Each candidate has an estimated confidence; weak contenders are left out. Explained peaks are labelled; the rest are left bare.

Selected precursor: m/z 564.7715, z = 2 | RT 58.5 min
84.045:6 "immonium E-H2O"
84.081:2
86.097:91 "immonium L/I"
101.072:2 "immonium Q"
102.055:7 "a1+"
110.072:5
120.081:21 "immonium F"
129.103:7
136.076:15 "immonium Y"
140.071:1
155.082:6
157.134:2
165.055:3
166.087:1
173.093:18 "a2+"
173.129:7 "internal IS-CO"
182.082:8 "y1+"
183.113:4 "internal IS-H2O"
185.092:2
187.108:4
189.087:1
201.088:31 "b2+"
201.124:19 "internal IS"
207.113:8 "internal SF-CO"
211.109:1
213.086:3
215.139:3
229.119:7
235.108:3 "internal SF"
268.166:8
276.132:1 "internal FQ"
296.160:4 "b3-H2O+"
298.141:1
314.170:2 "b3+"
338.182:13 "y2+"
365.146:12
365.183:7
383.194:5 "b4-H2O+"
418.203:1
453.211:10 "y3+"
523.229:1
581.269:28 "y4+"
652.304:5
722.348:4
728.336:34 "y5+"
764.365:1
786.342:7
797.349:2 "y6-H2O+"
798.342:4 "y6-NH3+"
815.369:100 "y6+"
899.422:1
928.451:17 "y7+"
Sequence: EAISFQDRY - near certain
Modifications: none; Molecular formula: C50H73N13O17; Error: +3.3 ppm; Bond coverage: 7 of 8; From protein: Coiled-coil domain-containing protein 91 (CCDC91, Q7Z6B0); Stretches of unproven order: E1-A2

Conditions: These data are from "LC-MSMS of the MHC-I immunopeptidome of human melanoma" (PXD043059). Source species: Homo sapiens. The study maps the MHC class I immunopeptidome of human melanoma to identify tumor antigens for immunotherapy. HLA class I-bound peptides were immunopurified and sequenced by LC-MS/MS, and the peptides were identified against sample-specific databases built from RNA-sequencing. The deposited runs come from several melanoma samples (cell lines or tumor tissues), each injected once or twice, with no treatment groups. Recorded for this sample: extract: MHC class I immunoprecipitated peptides. The workflow contained no protease digestion step. Analysis was carried out on orbitrap.